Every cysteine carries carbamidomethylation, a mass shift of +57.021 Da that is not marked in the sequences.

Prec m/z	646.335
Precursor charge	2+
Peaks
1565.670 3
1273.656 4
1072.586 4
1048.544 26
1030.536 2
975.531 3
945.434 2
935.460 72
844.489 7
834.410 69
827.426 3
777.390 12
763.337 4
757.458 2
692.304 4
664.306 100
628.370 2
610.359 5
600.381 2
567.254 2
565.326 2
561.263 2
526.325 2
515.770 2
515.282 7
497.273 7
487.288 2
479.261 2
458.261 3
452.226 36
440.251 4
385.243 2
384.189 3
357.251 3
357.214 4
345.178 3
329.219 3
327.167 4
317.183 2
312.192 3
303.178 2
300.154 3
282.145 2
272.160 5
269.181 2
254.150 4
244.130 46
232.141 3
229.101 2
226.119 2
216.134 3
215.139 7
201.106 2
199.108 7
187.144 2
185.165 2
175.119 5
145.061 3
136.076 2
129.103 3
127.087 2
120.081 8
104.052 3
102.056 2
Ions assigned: immonium Y = 136.076, b2 = 145.061, y1 = 175.119, int(LT-28) = 187.144, int(LT) = 215.139, a3 = 216.134, b3-18 = 226.119, y2 = 232.141, b3 = 244.130, int(LTG-18) = 254.150, int(LTG) = 272.160, a4 = 329.219, b4 = 357.214, int(LTGL) = 385.243, b5-18 = 440.251, y4 = 452.226, b5 = 458.261, a6 = 487.288, b6-18 = 497.273, b6 = 515.282, y10-18^2+ = 515.770, y5 = 567.254, b7-18 = 610.359, b7 = 628.370, y6 = 664.306, y7 = 777.390, y8 = 834.410, y9 = 935.460, y10-18 = 1030.536, y10 = 1048.544
Likeliest peptide: SGVLTGLPDGYGR - 0.99
Formula: C56H90N16O19 | Share of listed intensity explained: 81% | Backbone bonds with an ion: 10 of 12 | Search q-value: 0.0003 | Order taken from the database: S1-G2, G10-Y11

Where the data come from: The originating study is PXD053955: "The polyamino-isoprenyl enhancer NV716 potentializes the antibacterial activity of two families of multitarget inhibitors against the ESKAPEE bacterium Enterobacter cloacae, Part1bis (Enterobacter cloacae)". Sample species: Enterobacter cloacae. Experimental condition: strain: ATCC 23355; material: cell lysate; extract: streptavidin enrichment of click-labelled proteins. Protein digestion was performed with trypsin. Instrument = Q Exactive Plus. Fragment m/z values are singly charged equivalents where a charge could be assigned, and as recorded otherwise.